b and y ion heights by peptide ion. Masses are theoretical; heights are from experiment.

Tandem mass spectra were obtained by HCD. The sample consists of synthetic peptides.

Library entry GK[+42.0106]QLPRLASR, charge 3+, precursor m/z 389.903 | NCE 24
#1 175.119	10 (y1)
#2 228.134	110 (b2)
#3 350.217	160 (y6^2+)
#4 356.193	30 (b3)
#5 406.759	190 (y7^2+)
#6 470.788	1000 (y8^2+)

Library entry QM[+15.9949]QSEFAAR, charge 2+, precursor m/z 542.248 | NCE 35
#1 175.119	273 (y1)
#2 246.156	208 (y2)
#3 276.101	208 (b2)
#4 317.193	377 (y3)
#5 464.262	584 (y4)
#6 478.219	26 (y8^2+)
#7 593.304	428 (y5)
#8 680.336	922 (y6)
#9 808.395	1000 (y7)
#10 955.430	39 (y8)

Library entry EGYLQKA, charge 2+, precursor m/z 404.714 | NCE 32
#1 187.071	124 (b2)
#2 218.150	1000 (y2)
#3 230.150	52 (y4^2+)
#4 311.682	31 (y5^2+)
#5 346.208	351 (y3)
#6 350.135	62 (b3)
#7 459.293	474 (y4)
#8 622.356	82 (y5)
#9 679.377	82 (y6)